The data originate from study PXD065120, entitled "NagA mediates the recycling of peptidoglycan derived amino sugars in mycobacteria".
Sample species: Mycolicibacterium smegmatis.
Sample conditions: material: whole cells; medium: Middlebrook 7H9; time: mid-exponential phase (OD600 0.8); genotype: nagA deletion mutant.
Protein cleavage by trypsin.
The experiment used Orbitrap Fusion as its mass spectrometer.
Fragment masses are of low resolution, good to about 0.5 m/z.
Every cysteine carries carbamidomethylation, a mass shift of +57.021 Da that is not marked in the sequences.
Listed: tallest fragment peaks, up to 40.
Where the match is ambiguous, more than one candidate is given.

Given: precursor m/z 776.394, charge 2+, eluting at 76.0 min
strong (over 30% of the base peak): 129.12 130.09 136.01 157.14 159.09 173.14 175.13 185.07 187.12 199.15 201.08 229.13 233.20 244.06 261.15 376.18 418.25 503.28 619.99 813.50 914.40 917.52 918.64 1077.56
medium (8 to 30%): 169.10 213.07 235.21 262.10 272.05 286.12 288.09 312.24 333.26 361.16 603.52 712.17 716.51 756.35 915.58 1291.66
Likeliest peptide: LFDVYTGPQIGEGR (99%)
Mods: none | Chemical formula: C70H106N18O22 | Share of listed intensity explained: 42% | Backbone bonds with an ion: 9 of 13 | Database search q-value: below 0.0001 | Protein match: Phenylalanine--tRNA ligase beta subunit (pheT, I7G3K9) | Organism: Mycolicibacterium smegmatis | Observed mass: 1550.773 Da | Residues whose order the peaks leave open: L1-F2, P8-I10, E12-G13
Fragment matches: y1 +R 175.13, y3 +EG 361.16, y4 +G 418.25, y7 +PQI 756.35, y8 +G 813.50, y9 +T 914.40, y10 +Y 1077.56, y12 +DV 1291.66, b2 +LF 261.15, b3 +D 376.18, y1-H2O 157.14, a2 233.20, Imm-Y 136.01, y9 13C 915.58